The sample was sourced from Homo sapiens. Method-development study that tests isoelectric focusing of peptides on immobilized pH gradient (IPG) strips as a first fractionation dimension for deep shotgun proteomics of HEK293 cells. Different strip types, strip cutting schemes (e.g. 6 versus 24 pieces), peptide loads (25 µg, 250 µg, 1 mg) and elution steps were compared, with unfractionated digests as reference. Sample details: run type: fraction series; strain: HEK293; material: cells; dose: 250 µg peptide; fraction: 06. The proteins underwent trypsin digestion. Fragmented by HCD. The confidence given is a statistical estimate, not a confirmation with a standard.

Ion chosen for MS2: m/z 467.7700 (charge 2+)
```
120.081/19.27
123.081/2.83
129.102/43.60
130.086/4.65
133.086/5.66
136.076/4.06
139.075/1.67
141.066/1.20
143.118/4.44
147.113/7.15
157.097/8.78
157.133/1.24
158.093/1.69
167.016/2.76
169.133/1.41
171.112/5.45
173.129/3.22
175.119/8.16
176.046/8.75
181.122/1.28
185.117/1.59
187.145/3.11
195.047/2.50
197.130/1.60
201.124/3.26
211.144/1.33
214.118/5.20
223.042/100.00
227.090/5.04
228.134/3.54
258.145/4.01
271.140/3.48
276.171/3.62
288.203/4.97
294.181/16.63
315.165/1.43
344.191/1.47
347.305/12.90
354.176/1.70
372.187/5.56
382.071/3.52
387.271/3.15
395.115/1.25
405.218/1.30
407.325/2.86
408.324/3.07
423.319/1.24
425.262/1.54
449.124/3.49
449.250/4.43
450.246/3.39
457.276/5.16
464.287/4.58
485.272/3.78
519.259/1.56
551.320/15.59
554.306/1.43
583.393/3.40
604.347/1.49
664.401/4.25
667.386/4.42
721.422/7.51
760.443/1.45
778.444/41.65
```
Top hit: [Carbamyl]-IGGISGIFK, 0.99
Precursor error: -3.1 ppm; Bonds covered: 7 of 8; From protein: Lariat debranching enzyme (DBR1, Q9UK59); Location: 120-128; Taxon: Homo sapiens; Observed mass: 933.525 Da; Order taken from the database: G6-I7
Assignments:
Imm-F 120.081
a1 129.102
y1-NH3 130.086
int(GI-CO) 143.118
y1 147.113
b1 157.097
int(GI) 171.112
int(IS-CO) 173.129
int(IS) 201.124
b2 214.118
int(GGI) 228.134
int(GIS) 258.145
b3 271.140
y2-H2O 276.171
y2 294.181
int(GGIS) 315.165
y4 464.287
y5 551.320
y6 664.401
y7 721.422
y8 778.444